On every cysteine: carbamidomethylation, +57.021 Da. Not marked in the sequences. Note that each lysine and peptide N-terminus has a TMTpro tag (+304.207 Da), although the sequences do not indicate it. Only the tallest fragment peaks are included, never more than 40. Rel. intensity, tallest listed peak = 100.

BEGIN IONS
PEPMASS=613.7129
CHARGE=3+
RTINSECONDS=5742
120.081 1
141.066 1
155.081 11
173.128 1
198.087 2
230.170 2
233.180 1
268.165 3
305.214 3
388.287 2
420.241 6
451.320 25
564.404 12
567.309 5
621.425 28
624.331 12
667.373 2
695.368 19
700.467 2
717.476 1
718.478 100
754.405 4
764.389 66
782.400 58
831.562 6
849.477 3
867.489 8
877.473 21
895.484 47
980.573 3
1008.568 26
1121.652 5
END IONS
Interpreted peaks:
* 451.320 = y1 +K
* 564.404 = y2 +L
* 621.425 = y3 +G
* 718.478 = y4 +P
* 831.562 = y5 +L
* 420.241 = b1 +D
* 567.309 = b2 +F
* 624.331 = b3 +G
* 695.368 = b4 +A
* 782.400 = b5 +S
* 895.484 = b6 +L
* 1008.568 = b7 +L
* 1121.652 = b8 +L
* 700.467 = y4-H2O
* 764.389 = b5-H2O
* 877.473 = b6-H2O
* 667.373 = a4
* 754.405 = a5
* 867.489 = a6
* 980.573 = a7
* 155.081 = internal PG
* 268.165 = internal LPG
* 120.081 = immonium F
* 305.214 = tag ion
Top candidate: DFGASLLLPGLK
Conf.: 0.99
Theoretical neutral mass: 1838.1163 Da; Precursor error: +0.3 ppm; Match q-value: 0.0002; From protein: Small ribosomal subunit protein mS27 (Mrps27, D4A3E8); Residues: 203-214; Species: Rattus norvegicus; Precursor neutral mass: 1838.117 Da

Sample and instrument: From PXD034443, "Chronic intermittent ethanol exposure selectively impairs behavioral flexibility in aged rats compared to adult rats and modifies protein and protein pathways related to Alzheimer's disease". The sample originates from Rattus norvegicus. Recorded for this sample: material: hippocampus; time: aged (70 weeks old at start); tmt mix: ethanol gavage and water gavage rats; fraction: 20. Cleavage enzyme: trypsin. Instrument: Q Exactive HF.